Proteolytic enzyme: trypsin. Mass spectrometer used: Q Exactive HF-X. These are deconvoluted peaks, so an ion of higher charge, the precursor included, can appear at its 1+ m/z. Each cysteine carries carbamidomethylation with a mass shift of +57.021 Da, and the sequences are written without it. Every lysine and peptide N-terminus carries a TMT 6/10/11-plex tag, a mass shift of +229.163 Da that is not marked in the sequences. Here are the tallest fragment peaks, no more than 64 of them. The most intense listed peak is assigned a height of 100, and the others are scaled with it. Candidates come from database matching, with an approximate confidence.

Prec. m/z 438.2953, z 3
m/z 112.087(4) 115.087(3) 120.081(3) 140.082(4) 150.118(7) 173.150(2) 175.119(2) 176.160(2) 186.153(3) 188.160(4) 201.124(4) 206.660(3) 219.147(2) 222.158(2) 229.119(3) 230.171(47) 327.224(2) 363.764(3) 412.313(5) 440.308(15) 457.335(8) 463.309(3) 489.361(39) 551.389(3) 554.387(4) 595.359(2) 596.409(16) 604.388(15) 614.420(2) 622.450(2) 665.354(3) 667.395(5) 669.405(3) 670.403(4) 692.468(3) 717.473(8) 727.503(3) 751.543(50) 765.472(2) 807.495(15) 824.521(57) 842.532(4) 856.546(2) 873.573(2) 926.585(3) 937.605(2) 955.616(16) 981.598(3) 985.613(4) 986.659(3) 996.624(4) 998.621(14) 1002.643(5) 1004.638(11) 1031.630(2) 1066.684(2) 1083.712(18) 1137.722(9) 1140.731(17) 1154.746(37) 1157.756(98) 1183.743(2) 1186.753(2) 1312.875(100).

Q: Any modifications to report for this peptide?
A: No, nothing to report.

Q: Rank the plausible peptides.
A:
1) PLRLDIK 99%

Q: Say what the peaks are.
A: 112.087 immonium R-17, 230.171 cleaved tag, 327.224 b1, 412.313 a2, 440.308 b2, 489.361 y2, 596.409 b3, 604.388 y3, 692.468 b4-17, 717.473 y4, 807.495 b5-17, 824.521 b5, 856.546 y5-17, 873.573 y5, 937.605 b6, 986.659 y6, 1312.875 parent

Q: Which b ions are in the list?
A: b1, b2, b3, b5 and b6.

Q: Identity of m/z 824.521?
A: Assignment for m/z 824.521: b5, i.e. the first 5 residues (PLRLD), charge 1+.